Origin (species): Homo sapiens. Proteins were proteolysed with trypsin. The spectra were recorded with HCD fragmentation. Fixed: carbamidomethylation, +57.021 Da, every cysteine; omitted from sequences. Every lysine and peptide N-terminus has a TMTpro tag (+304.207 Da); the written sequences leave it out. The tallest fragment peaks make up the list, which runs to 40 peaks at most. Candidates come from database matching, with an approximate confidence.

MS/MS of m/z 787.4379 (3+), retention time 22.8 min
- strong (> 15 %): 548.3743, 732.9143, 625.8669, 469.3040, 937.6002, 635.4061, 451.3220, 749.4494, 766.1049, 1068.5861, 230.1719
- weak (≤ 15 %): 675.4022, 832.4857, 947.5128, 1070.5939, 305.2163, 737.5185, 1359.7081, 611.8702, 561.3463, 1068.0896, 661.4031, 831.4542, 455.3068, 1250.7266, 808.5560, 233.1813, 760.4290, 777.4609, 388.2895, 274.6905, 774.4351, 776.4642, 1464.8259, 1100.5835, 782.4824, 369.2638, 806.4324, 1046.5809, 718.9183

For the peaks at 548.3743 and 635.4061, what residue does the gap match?
The step is 87.0318; serine (S) has residue mass 87.0320 and matches it.

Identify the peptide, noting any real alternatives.
KAEPSEVDM(ox)NSPK
Match probability: 99%

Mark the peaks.
- y2 2+, 274.6905
- intact tag, 305.2163
- b1 2+, 369.2638
- y1, 451.3220
- b3 2+, 469.3040
- y2, 548.3743
- b5 2+, 561.3463
- b6 2+, 625.8669
- y3, 635.4061
- b7 2+, 675.4022
- b8 2+, 732.9143
- b1, 737.5185
- y4, 749.4494
- precursor-CH4SO 3+, 766.1049
- b9 2+, 806.4324
- b2, 808.5560
- y5-CH4SO, 832.4857
- b3, 937.6002
- y6-CH4SO, 947.5128
- y7-CH4SO, 1046.5809
- b6, 1250.7266
- y10-CH4SO, 1359.7081
- b8, 1464.8259

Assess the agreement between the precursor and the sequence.
Error in ppm: +1.9 (calculated m/z 787.4364).

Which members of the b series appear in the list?
b1, b2, b3, b5, b6, b7, b8 and b9.

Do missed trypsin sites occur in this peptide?
After K1; 1 in total.

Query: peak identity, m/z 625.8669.
m/z 625.8669 is assigned as b6 2+, that is, the first 6 residues (KAEPSE), charge 2+.